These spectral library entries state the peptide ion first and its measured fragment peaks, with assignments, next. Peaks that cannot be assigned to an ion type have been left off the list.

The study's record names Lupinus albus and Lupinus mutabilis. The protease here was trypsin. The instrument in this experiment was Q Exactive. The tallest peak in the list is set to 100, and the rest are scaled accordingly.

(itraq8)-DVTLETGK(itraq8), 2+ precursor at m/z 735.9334
(305.212, 34) = whole tag
(420.239, 100) = b1+
(451.318, 50) = y1+
(508.339, 21) = y2+
(519.308, 27) = b2+
(602.347, 13) = b3-H2O+
(609.385, 18) = y3+
(620.354, 23) = b3+
(726.931, 15) = precursor-H2O++
(851.515, 13) = y5+
(862.481, 26) = b5+
(952.559, 22) = y6+
(963.523, 9) = b6+
(1051.635, 22) = y7+
Certainty: 0.99

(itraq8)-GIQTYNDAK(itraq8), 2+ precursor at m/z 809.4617
(136.078, 16) = Imm-Y
(305.213, 45) = whole tag
(362.235, 100) = b1+
(447.324, 41) = a2+
(451.318, 63) = y1+
(475.319, 66) = b2+
(522.356, 79) = y2+
(603.377, 63) = b3+
(637.384, 14) = y3+
(686.411, 15) = b4-H2O+
(704.424, 28) = b4+
(751.424, 20) = y4+
(800.447, 38) = precursor-H2O++
(839.496, 8) = a5+
(867.485, 20) = b5+
(914.486, 19) = y5+
(981.530, 19) = b6+
(1015.535, 21) = y6+
(1096.557, 69) = b7+
(1143.591, 27) = y7+
(1167.595, 27) = b8+
Certainty: 0.90